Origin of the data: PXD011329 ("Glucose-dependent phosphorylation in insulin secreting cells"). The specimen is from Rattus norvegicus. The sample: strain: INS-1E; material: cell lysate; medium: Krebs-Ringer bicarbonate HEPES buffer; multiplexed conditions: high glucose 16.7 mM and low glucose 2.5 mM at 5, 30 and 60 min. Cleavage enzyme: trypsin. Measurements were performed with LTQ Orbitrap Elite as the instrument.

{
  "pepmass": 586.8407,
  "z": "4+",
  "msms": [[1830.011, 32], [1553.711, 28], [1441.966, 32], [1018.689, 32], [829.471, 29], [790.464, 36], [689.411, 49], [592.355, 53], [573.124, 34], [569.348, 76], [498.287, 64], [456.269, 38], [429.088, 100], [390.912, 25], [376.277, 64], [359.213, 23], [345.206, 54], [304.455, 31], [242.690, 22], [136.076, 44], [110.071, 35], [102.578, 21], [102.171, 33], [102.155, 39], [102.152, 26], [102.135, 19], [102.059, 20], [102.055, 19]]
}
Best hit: (+229.16)-EPLPSLEAVYLITPSEK(+229.16) [0.90]
Molecular formula: C103[13C]8H180N20[15N]2O32
Theoretical neutral mass: 2343.3343 Da
Error: -0.3 ppm
Matched intensity: 42%
Backbone bonds with an ion: 7 of 16
Neutral mass: 2343.334 Da
Residues the ladder does not order: P4-I12, S15-E16
Labelled peaks:
b3: 569.348
y1: 376.277
y4^2+: 345.206
y3: 592.355
y4: 689.411
imm(Y): 136.076
b2: 456.269
y5: 790.464
b1: 359.213
imm(E): 102.055